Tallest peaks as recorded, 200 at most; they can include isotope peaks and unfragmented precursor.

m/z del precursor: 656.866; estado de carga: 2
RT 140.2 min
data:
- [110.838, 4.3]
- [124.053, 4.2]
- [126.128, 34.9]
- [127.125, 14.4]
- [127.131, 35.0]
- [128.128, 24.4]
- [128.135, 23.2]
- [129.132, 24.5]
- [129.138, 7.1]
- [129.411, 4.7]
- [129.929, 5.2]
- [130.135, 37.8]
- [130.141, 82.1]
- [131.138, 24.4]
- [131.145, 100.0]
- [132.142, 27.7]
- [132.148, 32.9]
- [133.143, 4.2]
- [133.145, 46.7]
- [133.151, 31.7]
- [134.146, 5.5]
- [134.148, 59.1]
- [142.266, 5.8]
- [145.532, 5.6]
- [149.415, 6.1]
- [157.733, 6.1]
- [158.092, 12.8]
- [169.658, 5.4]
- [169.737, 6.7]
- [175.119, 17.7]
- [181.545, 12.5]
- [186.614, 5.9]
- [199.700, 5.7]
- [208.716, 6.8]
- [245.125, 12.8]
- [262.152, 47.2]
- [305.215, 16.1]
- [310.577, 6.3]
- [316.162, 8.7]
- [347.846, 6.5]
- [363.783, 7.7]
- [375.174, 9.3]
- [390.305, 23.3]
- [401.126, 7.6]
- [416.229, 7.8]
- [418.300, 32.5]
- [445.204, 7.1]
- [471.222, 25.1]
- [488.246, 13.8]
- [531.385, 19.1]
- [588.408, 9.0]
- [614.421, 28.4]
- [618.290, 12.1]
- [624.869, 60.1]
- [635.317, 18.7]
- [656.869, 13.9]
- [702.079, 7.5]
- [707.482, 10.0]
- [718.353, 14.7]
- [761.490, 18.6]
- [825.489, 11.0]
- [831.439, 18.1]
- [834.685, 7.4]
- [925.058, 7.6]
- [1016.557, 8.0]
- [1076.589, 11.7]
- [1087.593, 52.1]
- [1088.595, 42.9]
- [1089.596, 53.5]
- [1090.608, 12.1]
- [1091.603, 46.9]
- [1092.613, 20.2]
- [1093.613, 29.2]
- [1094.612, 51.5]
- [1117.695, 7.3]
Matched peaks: 175.119 [y(1) +R] | 262.152 [y(2) +S] | 488.246 [y(4) +PE] | 635.317 [y(5) +F] | 418.300 [b(1) +[TMTpro]-L] | 531.385 [b(2) +L] | 825.489 [b(4) +M[Oxidation]F] | 158.092 [y(1)-NH3] | 245.125 [y(2)-NH3] | 471.222 [y(4)-NH3] | 618.290 [y(5)-NH3] | 718.353 [y(6)-CH4SO] | 831.439 [y(7)-CH4SO] | 614.421 [b(3)-CH4SO] | 761.490 [b(4)-CH4SO] | 390.305 [a(1)] | 624.869 [prec-CH4SO++] | 656.869 [prec++] | 305.215 [tag ion] | 126.128 [reporter ion] | 127.125 [reporter ion] | 127.131 [reporter ion] | 128.128 [reporter ion] | 128.135 [reporter ion] | 129.132 [reporter ion] | 129.138 [reporter ion] | 130.135 [reporter ion] | 130.141 [reporter ion] | 131.138 [reporter ion] | 131.145 [reporter ion] | 132.142 [reporter ion] | 132.148 [reporter ion] | 133.143 [reporter ion] | 133.145 [reporter ion] | 133.151 [reporter ion] | 134.146 [reporter ion] | 134.148 [reporter ion]
Rank 1: [TMTpro]-LLM[Oxidation]FPESR - very strong, 99%
Mods: a TMTpro tag on the N-terminus and oxidation on M3 | Bonds covered: 6 of 7 | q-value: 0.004 | Source protein: Exocyst complex component 8 (Exoc8, Q6PGF7) | Precursor neutral mass: 1311.717 Da | Residues the ladder does not order: P5-E6

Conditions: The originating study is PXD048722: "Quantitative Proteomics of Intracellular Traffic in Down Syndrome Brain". The origin of the sample is Mus musculus. The sample: strain: Ts65Dn x B6C3F1 offspring; material: cerebral cortex synaptic fraction; extract: Triton-insoluble synaptic fraction. The proteins were cleaved with trypsin. Mass spectrometer: Orbitrap Fusion.